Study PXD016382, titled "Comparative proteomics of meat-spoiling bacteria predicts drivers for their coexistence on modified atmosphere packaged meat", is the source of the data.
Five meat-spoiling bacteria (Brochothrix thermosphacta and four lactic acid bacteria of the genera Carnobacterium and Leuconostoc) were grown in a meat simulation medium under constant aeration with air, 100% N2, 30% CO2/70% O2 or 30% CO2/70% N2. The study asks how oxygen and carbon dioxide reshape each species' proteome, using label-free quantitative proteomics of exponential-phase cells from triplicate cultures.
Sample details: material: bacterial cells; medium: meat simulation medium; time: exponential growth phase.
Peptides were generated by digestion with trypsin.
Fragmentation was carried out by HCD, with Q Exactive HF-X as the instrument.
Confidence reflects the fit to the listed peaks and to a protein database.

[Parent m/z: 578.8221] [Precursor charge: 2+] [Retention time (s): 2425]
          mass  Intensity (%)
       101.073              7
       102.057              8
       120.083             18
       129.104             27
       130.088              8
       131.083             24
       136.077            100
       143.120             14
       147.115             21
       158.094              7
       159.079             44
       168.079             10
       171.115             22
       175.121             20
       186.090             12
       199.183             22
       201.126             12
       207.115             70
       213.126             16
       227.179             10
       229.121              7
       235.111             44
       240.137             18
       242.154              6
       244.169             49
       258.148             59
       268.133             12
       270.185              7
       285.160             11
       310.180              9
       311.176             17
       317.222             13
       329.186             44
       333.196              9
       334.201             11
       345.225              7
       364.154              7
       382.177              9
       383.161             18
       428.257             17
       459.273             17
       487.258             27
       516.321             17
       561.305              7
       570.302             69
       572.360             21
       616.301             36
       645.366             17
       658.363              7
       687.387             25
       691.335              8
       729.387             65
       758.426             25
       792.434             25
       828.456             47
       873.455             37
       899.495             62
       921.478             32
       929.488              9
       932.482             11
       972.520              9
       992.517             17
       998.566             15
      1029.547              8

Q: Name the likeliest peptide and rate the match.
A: SAVAVLEGGEPK (99%)

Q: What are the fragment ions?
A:
mz,ion
102.057,E immonium
129.104,y1-H2O
130.088,y1-NH3
131.083,a2
143.120,int. AV-CO
147.115,y1
159.079,b2
171.115,int. AV
240.137,b3-H2O
242.154,int. AVA
244.169,y2
258.148,b3
270.185,int. VAV
311.176,b4-H2O
329.186,b4
428.257,b5
487.258,y5
616.301,y6
729.387,y7
828.456,y8
899.495,y9
992.517,b11-H2O
998.566,y10

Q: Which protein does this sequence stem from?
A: Chaperone protein DnaK (dnaK, A0AB35FWL2, Leuconostoc gelidum), residues 14 to 25; it is shared, with other genes numbering 1.

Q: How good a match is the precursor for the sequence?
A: Against the calculated m/z of 578.8141, the error is +13.9 ppm.

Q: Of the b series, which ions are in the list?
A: b2, b3, b4 and b5.